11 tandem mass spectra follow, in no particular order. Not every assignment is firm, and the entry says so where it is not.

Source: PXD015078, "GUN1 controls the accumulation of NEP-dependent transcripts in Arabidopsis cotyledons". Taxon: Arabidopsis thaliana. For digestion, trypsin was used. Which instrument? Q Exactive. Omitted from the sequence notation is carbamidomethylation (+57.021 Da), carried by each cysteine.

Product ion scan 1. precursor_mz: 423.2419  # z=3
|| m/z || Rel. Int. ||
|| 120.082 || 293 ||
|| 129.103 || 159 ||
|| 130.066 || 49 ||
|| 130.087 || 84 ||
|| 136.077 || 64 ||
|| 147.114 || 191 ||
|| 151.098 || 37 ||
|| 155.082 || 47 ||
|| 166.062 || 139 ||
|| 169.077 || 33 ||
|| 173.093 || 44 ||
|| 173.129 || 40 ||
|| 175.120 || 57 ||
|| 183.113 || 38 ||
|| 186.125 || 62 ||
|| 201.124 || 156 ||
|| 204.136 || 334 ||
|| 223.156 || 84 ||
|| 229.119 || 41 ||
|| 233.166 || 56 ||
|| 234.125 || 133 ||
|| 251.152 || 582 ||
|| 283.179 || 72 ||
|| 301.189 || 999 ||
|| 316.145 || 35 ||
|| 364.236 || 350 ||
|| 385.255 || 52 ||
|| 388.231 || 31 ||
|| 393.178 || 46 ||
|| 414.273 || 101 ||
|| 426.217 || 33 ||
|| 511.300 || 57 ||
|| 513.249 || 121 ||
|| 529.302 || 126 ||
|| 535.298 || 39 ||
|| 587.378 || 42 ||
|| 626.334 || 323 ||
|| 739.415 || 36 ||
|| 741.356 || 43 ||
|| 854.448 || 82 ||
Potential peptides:
  IHLFDIDIPGK (confident)
Residues whose order the peaks leave open: I1-H2
Ions assigned: y1 147.114, y2 204.136, y3 301.189, y3++ 151.098, y4 414.273, y5 529.302, b2 251.152, b3 364.236, b4 511.300, b5 626.334, b6 739.415, b7 854.448, y1-H2O 129.103, y1-NH3 130.087, y2-H2O 186.125, y3-H2O 283.179, a2 223.156, int PG 155.082, int DI-CO 201.124, int DI 229.119, int HLFD 513.249, imm. F 120.082

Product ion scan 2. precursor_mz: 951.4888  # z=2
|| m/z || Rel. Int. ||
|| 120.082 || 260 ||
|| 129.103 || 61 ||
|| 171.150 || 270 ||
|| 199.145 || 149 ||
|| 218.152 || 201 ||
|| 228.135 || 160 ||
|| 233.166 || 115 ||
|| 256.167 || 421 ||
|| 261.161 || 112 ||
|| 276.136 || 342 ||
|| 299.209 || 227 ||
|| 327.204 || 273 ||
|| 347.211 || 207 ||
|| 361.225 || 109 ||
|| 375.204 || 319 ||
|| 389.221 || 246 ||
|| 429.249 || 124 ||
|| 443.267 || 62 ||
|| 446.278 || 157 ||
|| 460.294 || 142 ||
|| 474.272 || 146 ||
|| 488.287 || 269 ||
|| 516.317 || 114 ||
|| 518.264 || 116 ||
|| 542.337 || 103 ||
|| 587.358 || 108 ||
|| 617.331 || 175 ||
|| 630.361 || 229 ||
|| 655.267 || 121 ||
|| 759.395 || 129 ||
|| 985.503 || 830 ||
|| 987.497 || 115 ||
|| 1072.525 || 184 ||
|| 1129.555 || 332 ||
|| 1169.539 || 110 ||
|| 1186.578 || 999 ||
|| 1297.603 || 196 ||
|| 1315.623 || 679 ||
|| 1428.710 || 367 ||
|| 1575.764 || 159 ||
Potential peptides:
  VVGAFLEGGSPEENNAIAK (confident)
Residues whose order the peaks leave open: P11-E12, N15-I17, A18-K19
Ions assigned: y2 218.152, y5 516.317, y6 630.361, y7 759.395, y9 985.503, y10 1072.525, y11 1129.555, y12 1186.578, y13 1315.623, y14 1428.710, y15 1575.764, b2 199.145, b3 256.167, b4 327.204, b5 474.272, b6 587.358, y1-H2O 129.103, y12-NH3 1169.539, y13-H2O 1297.603, a2 171.150, a4 299.209, a5 446.278, int VGA 228.135, int FL-CO 233.166, int FL 261.161, int GAF 276.136, int VGAF 375.204, int GAFL 389.221, int PEENNA 655.267, imm. F 120.082

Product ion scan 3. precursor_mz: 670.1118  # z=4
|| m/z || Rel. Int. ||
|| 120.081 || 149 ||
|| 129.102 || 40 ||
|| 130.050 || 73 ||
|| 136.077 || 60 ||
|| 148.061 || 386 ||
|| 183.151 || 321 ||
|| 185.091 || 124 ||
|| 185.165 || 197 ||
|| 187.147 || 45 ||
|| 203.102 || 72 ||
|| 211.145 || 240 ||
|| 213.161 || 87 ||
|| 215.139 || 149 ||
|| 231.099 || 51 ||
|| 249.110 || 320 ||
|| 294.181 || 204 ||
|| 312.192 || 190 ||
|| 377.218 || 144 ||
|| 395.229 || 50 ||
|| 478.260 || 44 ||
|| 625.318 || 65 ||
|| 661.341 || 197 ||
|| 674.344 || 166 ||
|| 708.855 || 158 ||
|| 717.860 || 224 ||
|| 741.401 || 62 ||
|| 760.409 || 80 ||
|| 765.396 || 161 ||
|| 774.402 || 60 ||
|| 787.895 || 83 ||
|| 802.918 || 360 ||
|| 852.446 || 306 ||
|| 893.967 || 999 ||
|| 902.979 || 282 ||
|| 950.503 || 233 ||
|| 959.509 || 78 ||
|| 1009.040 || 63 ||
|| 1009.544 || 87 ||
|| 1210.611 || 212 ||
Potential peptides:
  IVGFHGQASDVVHSIGVTIVPITTTE (probable)
Residues whose order the peaks leave open: I1-V2, G3-V12, P21-T24
Ions assigned: y1 148.061, y2 249.110, y6 661.341, y7 760.409, b2 213.161, b12 1210.611, b13++ 674.344, b14++ 717.860, b15++ 774.402, b16++ 802.918, b17++ 852.446, b18++ 902.979, b19++ 959.509, b20++ 1009.040, y1-H2O 130.050, y2-H2O 231.099, b14-H2O++ 708.855, b15-H2O++ 765.396, b18-H2O++ 893.967, b19-H2O++ 950.503, a2 185.165, int PI-CO 183.151, int TT-H2O 185.091, int TT 203.102, int PI 211.145, int TI 215.139, int PIT-H2O 294.181, int PIT 312.192, imm. F 120.081, b20++ 13C 1009.544

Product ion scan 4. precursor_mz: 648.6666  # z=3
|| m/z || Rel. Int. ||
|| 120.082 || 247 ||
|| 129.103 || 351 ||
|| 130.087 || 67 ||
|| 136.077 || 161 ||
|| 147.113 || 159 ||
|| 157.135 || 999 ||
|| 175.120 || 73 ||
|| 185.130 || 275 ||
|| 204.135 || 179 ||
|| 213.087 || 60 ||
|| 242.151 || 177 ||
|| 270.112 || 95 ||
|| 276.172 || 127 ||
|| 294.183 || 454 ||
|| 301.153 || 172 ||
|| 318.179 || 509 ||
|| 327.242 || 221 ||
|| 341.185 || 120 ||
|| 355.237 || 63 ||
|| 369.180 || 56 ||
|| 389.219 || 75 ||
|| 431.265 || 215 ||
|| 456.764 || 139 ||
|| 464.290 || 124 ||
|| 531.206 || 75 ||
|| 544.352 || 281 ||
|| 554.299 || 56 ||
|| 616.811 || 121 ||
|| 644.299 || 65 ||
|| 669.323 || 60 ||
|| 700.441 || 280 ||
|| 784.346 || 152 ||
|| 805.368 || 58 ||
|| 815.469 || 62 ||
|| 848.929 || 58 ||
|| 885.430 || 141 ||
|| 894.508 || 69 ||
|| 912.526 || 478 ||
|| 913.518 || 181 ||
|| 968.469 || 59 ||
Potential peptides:
  ALDDGKDLGM[+15.9949]PDGVLINGK (confident)
Residues whose order the peaks leave open: A1-L2, D3-G9, G13-V14
Ions assigned: y1 147.113, y2 204.135, y3 318.179, y4 431.265, y5 544.352, y7 700.441, y8 815.469, y9 912.526, y9++ 456.764, b2 185.130, b9 885.430, y1-H2O 129.103, y1-NH3 130.087, y3-NH3 301.153, y9-H2O 894.508, a2 157.135, int PD 213.087, int PDG 270.112, int PDGV 369.180

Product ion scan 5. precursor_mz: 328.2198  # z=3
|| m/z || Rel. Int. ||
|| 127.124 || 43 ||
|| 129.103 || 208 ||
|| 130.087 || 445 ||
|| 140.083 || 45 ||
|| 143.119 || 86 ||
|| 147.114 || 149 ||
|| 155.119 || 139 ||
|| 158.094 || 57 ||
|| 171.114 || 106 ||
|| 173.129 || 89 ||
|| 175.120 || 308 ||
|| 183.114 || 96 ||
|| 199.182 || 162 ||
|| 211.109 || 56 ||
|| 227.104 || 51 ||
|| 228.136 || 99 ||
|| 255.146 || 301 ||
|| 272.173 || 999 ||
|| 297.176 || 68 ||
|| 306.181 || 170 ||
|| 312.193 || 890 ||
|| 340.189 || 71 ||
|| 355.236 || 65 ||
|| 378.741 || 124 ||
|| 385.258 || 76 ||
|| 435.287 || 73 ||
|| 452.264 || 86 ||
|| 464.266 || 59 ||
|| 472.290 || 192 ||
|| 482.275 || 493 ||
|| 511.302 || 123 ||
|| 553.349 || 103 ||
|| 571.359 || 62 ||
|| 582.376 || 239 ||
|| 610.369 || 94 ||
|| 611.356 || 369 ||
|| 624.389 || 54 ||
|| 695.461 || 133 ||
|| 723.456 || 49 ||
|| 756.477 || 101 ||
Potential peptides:
  LLGLRPSVK (probable)
Residues whose order the peaks leave open: G3-V8
Ions assigned: y1 147.114, y7 756.477, y7++ 378.741, y8++ 435.287, y1-H2O 129.103, y1-NH3 130.087, a2 199.182

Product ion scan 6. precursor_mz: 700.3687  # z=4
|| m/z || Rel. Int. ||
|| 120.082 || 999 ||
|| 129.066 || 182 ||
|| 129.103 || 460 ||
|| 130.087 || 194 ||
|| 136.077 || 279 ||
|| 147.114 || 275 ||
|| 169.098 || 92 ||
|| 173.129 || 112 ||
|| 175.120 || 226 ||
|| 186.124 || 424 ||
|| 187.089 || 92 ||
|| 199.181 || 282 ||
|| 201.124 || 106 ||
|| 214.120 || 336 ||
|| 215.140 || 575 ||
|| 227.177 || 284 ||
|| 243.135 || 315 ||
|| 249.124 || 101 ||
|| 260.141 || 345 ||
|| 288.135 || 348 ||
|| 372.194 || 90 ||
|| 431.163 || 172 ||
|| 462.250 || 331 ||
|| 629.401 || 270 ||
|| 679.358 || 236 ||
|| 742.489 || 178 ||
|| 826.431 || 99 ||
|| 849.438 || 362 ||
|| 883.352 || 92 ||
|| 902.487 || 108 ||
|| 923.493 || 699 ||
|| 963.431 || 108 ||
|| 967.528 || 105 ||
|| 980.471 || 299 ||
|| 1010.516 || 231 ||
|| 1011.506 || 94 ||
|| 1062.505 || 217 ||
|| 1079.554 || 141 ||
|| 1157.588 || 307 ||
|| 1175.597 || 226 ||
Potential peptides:
  EFMNSEKPVASICHGQQILAAAGVLK (possible)
Ions assigned: y1 147.114, y7 629.401, y8 742.489, b8 963.431, b9 1062.505, y1-H2O 129.103, y1-NH3 130.087, a2 249.124, int AAA 214.120, imm. F 120.082

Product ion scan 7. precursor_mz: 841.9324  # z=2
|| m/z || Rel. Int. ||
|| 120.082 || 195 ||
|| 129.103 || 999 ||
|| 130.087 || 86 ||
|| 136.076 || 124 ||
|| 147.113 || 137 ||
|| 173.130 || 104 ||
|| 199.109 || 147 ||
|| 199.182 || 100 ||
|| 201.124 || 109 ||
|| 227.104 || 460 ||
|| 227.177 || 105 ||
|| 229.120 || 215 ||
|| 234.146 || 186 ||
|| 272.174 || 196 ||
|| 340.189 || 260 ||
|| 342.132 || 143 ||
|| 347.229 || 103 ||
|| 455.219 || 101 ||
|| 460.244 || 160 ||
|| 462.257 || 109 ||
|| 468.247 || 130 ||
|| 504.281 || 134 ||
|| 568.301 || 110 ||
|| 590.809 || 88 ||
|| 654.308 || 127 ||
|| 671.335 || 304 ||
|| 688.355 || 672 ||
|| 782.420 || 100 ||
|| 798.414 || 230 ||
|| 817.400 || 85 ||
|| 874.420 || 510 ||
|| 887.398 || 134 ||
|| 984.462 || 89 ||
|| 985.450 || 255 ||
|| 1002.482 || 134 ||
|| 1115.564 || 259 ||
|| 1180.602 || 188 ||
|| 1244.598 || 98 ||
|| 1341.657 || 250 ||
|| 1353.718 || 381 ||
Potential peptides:
  LDLPELQGEPEDISK (confident)
Residues whose order the peaks leave open: L1-D2, P10-E11
Ions assigned: y1 147.113, y2 234.146, y3 347.229, y4 462.257, y6 688.355, y7 817.400, y8 874.420, y9 1002.482, y10 1115.564, y11 1244.598, y12 1341.657, y12++ 671.335, b2 229.120, b5 568.301, y1-H2O 129.103, y1-NH3 130.087, y9-H2O 984.462, y9-NH3 985.450, a2 201.124, int PE-CO 199.109, int PE 227.104, int LPE 340.189, int PED 342.132, int DLPE 455.219, int PELQ 468.247, int PELQGE 654.308

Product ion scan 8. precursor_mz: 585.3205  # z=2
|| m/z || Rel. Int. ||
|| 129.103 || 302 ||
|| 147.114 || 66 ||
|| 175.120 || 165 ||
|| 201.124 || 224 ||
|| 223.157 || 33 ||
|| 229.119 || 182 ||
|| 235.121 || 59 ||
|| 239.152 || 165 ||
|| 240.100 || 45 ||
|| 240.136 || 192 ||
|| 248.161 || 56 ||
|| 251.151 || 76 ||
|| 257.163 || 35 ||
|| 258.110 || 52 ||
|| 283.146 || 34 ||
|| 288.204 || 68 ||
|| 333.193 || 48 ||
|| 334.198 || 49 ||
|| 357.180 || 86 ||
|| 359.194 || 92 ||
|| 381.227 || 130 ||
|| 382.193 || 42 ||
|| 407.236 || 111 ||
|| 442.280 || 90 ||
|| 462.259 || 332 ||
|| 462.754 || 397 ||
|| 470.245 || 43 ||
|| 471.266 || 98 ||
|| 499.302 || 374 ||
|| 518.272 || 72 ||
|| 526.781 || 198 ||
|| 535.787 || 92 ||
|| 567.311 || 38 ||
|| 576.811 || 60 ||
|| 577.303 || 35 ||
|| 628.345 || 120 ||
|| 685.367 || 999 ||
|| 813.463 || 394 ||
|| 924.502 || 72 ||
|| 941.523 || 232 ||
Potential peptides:
  VEQKGEGPGLR (confident)
Residues whose order the peaks leave open: P8-G9
Ions assigned: y1 175.120, y2 288.204, y4 442.280, y5 499.302, y6 628.345, y7 685.367, y8 813.463, y8++ 407.236, y9 941.523, y9++ 471.266, y10++ 535.787, b2 229.119, b3 357.180, y9-NH3 924.502, y9-H2O++ 462.259, y9-NH3++ 462.754, y10-H2O++ 526.781, a2 201.124, prec-NH3++ 576.811, int EQ-H2O 240.100, int QK 257.163, int EQ 258.110

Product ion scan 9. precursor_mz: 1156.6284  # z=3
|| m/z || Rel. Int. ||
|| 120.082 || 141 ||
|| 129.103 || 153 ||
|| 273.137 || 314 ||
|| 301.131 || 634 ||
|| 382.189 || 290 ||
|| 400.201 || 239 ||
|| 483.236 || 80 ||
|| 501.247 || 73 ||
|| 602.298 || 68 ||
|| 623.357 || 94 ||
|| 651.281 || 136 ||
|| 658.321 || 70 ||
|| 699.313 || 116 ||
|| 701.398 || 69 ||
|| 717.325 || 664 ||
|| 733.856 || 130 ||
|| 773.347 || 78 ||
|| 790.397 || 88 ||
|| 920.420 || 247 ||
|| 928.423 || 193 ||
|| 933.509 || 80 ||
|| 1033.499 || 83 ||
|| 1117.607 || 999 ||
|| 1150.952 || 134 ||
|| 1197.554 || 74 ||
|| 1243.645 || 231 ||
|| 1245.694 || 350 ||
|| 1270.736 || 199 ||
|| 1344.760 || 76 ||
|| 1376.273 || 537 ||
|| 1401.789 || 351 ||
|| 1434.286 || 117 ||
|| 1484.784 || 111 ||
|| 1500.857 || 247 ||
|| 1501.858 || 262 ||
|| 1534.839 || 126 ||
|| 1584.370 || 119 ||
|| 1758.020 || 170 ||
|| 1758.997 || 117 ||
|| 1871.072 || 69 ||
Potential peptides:
  HYVTTDPNPTASISILGTVVGVKPSPVVAAFSSR (probable)
Residues whose order the peaks leave open: H1-Y2, P7-N8, P9-A11, S12-I15, G17-V19, P24-S25, P26-R34
Ions assigned: y9 933.509, y11 1117.607, y12 1245.694, y12++ 623.357, y13 1344.760, y14 1401.789, y14++ 701.398, y15 1500.857, y18 1758.020, y19 1871.072, y26++ 1270.736, y28++ 1376.273, y31++ 1534.839, y32++ 1584.370, b2 301.131, b3 400.201, b4 501.247, b5 602.298, b6 717.325, b8 928.423, b11 1197.554, b3-H2O 382.189, b4-H2O 483.236, b6-H2O 699.313, b14-H2O++ 733.856, b15-H2O++ 790.397, a2 273.137, prec-NH3+++ 1150.952, imm. F 120.082, y15 13C 1501.858

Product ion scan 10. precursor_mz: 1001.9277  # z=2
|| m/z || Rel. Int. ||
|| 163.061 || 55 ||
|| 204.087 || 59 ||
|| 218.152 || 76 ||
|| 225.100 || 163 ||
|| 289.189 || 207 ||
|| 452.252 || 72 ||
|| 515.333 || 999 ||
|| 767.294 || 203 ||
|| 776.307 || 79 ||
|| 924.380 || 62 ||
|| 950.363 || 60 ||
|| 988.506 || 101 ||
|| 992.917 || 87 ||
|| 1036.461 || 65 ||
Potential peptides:
  HSQSHEEDQEENTYAAK (probable)
Residues whose order the peaks leave open: H1-S2, Q3-D8, Q9-T13, A16-K17
Ions assigned: y2 218.152, y3 289.189, y4 452.252, b2 225.100, b8 950.363, b13++ 776.307, y9-NH3 1036.461, b13-H2O++ 767.294, prec-H2O++ 992.917

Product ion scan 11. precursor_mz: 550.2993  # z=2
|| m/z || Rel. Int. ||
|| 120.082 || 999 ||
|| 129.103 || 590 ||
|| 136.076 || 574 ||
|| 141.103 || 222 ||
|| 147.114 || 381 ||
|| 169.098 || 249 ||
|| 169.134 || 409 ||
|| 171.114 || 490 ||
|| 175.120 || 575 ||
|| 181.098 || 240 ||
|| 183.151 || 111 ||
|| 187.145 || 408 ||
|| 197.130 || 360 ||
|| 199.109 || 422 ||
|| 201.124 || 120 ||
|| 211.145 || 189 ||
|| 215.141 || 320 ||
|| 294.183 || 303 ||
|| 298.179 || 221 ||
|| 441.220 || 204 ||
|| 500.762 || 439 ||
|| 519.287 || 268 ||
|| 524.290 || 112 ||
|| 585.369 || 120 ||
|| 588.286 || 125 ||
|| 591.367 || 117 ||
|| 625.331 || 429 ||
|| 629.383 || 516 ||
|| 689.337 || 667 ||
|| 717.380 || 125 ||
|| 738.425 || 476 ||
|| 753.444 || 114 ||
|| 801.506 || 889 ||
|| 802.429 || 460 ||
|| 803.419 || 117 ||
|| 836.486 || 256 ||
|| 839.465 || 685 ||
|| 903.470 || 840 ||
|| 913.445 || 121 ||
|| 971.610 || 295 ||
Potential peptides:
  VPTITFM[+15.9949]FK (confident)
Residues whose order the peaks leave open: none
Ions assigned: y1 147.114, y2 294.183, y3 441.220, y4 588.286, y5 689.337, y6 802.429, y7 903.470, y8++ 500.762, b2 197.130, b3 298.179, y1-H2O 129.103, y4-CH4SO 524.290, y6-CH4SO 738.425, a2 169.134, imm. F 120.082